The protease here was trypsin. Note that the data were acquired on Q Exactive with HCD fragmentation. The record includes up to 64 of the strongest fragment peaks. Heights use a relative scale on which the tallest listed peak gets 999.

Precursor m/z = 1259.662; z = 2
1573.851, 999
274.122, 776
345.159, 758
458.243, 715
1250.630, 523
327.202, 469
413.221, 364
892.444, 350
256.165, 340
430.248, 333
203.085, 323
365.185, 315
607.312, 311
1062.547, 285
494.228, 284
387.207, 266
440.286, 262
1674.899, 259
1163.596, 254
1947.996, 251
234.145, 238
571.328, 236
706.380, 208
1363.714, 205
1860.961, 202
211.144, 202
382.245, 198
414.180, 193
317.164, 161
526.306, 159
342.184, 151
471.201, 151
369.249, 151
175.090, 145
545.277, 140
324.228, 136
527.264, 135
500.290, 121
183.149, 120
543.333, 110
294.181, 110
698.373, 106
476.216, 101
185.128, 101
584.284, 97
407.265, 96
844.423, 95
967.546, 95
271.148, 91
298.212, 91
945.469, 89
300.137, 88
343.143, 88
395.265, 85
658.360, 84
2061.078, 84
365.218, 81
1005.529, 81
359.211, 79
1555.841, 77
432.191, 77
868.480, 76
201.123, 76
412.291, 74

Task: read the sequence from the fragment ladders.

Taking the precursor at m/z 1259.662 with its charge of 2+, we get a neutral mass of 2517.309 Da.

y series, read from the C-terminus, beginning at water plus a proton (19.018):
y2 234.145: +215.127 = perhaps K + S (order unknown)
y3 365.185: +131.040 = M
y4 494.228: +129.043 = E
y5 607.312: +113.084 = L/I
y6 706.380: +99.068 = V
y? 892.444: +186.064 = perhaps W, or A + D, or E + G (order unknown)
y? 1005.529: +113.085 = L/I
y? 1062.547: +57.018 = G
y? 1163.596: +101.049 = T
y? 1250.630: +87.034 = S
y? 1363.714: +113.084 = L/I
y? 1573.851: +210.137 = perhaps L/I + P (order unknown)
y? 1674.899: +101.048 = T
y? 1860.961: +186.062 = perhaps W, or A + D, or E + G (order unknown)
y? 1947.996: +87.035 = S
y? 2061.078: +113.082 = L/I
What is left from the last y ion to MH+: 457.24 = an unresolved gap

b series read N-terminus first; origin at a proton (1.007):
b2 203.085: +202.078 = perhaps A + M, or D + S, or T + T (order unknown)
b3 274.122: +71.037 = A
b4 345.159: +71.037 = A
b5 458.243: +113.084 = L/I
b6 571.328: +113.085 = L/I
b7 658.360: +87.032 = S
b? 844.423: +186.063 = perhaps W, or A + D, or E + G (order unknown)
b? 945.469: +101.046 = T

Together the steps give <gap 202.078>AALLS<gap 186.063>T<gap 210.137>LSTGL<gap 186.064>VLEM<gap 215.127>, with each open stretch written as its mass. Any L could be I.

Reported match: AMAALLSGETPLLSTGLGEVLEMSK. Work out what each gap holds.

AM accounts for the 202.078 gap (calc. 202.078).
GE accounts for the 186.063 gap (calc. 186.064).
PL accounts for the 210.137 gap (calc. 210.137).
GE accounts for the 186.064 gap (calc. 186.064).
SK accounts for the 215.127 gap (calc. 215.127).
Total: 2517.307 Da calculated, 2517.309 Da from the precursor.

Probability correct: 0.99
Matched peaks: 175.09 = a2, 183.15 = int PL-CO, 185.13 = int AL, 201.12 = int LS, 203.09 = b2, 211.14 = int PL, 234.15 = y2, 256.17 = int AAL, 274.12 = b3, 298.21 = int ALL, 317.16 = a4, 324.23 = int PLL, 345.16 = b4, 365.19 = y3, 369.25 = int AALL, 387.21 = int MAAL, 430.25 = a5, 458.24 = b5, 476.22 = y4-H2O, 494.23 = y4, 543.33 = a6, 571.33 = b6, 607.31 = y5, 658.36 = b7, 706.38 = y6, 844.42 = b9, 892.44 = y8, 945.47 = b10, 1005.53 = y9, 1062.55 = y10, 1163.60 = y11, 1250.63 = y12, 1363.71 = y13, 1555.84 = y15-H2O, 1573.85 = y15, 1674.90 = y16, 1860.96 = y18, 1948.00 = y19, 2061.08 = y20